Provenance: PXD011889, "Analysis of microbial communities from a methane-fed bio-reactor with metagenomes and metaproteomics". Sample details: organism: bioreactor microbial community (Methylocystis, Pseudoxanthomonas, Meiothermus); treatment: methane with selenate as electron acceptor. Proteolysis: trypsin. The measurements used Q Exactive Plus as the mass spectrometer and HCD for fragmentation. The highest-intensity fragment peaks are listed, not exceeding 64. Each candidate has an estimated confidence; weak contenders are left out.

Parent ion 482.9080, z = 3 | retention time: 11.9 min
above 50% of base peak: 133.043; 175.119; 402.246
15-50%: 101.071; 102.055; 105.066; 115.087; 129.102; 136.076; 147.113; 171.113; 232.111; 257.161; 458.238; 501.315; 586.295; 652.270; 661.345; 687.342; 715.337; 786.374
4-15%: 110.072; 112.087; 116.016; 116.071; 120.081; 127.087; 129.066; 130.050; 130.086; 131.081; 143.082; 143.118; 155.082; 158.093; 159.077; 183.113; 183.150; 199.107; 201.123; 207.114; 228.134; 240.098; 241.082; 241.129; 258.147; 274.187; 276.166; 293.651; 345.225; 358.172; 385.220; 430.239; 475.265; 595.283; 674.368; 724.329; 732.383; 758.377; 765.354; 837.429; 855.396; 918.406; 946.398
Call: TRAEQEAC(cam)VGAVR 0.99
Mods: carbamidomethylation on C8
Matched intensity: 63%
Protein match: Pyrroloquinoline-quinone synthase (pqqC, A0ABX6EKJ2)
Location: 209-221
Measured neutral mass: 1445.702 Da
Residues whose order the peaks leave open: T1-R2, A3-E4
Identified fragments:
- y4, 402.246
- y1, 175.119
- immonium C(cam), 133.043
- y5, 501.315
- b6, 715.337
- y6, 661.345
- immonium E, 102.055
- b5, 586.295
- b4, 458.238
- b7, 786.374
- a6, 687.342
- immonium Q, 101.071
- int AV, 171.113
- y2-17, 257.161
- y7, 732.383
- y1-17, 158.093
- a7, 758.377
- int VGA, 228.134
- a8, 918.406
- b2-17, 241.129
- y3, 345.225
- y4-17, 385.220
- int GA, 129.066
- b8, 946.398
- b6^2, 358.172
- immonium R-17, 112.087
- b5^2, 293.651
- y2, 274.187
- int AV-28, 143.118
- a4, 430.239
- y11^2, 595.283